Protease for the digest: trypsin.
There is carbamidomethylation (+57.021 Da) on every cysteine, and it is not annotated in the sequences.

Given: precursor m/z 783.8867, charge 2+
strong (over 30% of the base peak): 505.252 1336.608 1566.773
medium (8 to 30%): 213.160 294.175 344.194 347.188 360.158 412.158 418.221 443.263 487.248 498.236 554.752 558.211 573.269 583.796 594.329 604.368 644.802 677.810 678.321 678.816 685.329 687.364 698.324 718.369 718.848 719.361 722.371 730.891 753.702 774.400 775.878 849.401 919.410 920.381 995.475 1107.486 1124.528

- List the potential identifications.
  LVMVENYNVSAAEK (confidence 0.99)

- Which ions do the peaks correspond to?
  347.188 [y3] | 418.221 [y4] | 505.252 [y5] | 718.369 [y7] | 995.475 [y9] | 498.236 [y9++] | 1124.528 [y10] | 677.810 [y12++] | 213.160 [b2] | 344.194 [b3] | 443.263 [b4] | 849.401 [b7] | 487.248 [y5-H2O] | 1107.486 [y10-NH3] | 1336.608 [y12-H2O] | 718.848 [y13-NH3++]

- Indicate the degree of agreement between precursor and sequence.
  The theoretical m/z is 783.8952, which gives an error of -10.9 ppm.

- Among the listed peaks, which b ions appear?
  b2, b3, b4 and b7.